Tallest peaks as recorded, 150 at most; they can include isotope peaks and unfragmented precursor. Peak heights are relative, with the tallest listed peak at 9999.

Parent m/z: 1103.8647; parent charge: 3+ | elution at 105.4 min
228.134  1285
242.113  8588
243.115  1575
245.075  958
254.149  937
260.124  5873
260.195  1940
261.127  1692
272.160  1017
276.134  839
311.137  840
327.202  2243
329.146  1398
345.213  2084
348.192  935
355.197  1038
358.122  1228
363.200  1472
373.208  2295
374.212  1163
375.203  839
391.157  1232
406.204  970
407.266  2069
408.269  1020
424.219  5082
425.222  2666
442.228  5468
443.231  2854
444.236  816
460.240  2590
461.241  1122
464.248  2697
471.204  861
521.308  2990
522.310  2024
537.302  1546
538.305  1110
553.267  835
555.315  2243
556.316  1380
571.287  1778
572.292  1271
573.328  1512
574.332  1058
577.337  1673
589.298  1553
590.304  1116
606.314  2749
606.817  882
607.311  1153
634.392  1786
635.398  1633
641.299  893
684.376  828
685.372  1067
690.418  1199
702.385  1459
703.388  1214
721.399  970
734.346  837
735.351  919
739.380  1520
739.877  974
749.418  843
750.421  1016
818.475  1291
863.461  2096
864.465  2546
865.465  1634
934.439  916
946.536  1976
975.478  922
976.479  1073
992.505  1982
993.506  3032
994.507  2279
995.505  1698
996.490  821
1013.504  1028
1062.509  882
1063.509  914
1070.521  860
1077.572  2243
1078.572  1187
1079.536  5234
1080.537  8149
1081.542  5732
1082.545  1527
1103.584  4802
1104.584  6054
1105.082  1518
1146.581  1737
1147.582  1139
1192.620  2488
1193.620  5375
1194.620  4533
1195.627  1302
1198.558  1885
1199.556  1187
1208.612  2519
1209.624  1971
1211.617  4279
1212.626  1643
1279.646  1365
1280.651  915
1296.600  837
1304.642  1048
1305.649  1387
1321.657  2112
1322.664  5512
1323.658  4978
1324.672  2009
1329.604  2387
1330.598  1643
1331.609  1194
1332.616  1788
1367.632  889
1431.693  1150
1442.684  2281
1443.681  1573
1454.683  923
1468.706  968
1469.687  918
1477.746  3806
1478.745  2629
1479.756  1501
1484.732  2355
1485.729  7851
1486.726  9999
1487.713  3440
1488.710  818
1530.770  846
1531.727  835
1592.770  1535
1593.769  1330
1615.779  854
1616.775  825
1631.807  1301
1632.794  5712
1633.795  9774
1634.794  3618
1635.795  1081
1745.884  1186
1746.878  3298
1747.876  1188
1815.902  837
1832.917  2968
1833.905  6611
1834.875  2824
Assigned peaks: y3 = 363.200; y4 = 464.248; y5 = 577.337; y6 = 690.418; y13++ = 739.380; y13++ isotope = 739.877; y7 = 818.475; y16++ = 934.439; y8 = 946.536; y9 = 1077.572; y9 isotope = 1078.572; b10 = 1198.558; b10 isotope = 1199.556; y10 = 1208.612; y10 isotope = 1209.624; y11 = 1279.646; y11 isotope = 1280.651; b11 = 1329.604; b11 isotope = 1330.598; b11 2nd isotope = 1331.609; b11 3rd isotope = 1332.616; b12 = 1442.684; b12 isotope = 1443.681; y13 = 1477.746; y13 isotope = 1478.745; y13 2nd isotope = 1479.756; y26-H2O++ = 1531.727; y14 = 1592.770; y14 isotope = 1593.769
Candidate peptides:
1. KTVVSEFYDEMIFQDPTAMMQQLLTTSR	highly likely, 90%
Modifications: none
Chemical formula: C145H229N35O47S3
Mass error: -1.3 ppm
Share of listed intensity explained: 15%
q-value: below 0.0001
Protein match: YEATS domain-containing protein 4 (YEATS4, O95619)
Protein positions: 132-159
Species: Homo sapiens
Measured neutral mass: 3308.572 Da
Probable co-eluting peptide: STAISLFYELSENDLNFIK, 2+, precursor 1102.56. Ions: b3 = 260.124; y2 = 260.195; b4 = 373.208; y3 = 407.266; b5 = 460.240; y4 = 521.308; b6 = 573.328; y5 = 634.392; y6 = 749.418; y7 = 863.461; y8 = 992.505; y9 = 1079.536; y10 = 1192.620; y11 = 1321.657; y12 = 1484.732

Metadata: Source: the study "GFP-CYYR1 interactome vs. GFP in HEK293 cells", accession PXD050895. Organism of origin: Homo sapiens. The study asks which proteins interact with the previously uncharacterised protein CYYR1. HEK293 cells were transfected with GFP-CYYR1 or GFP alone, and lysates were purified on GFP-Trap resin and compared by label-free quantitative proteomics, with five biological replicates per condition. Conditions of this sample: strain: HEK293; material: cell lysate; extract: GFP-Trap affinity pull-down. Digestion protease: trypsin. The fragmentation method was HCD, and the measurements were made on Q Exactive HF-X.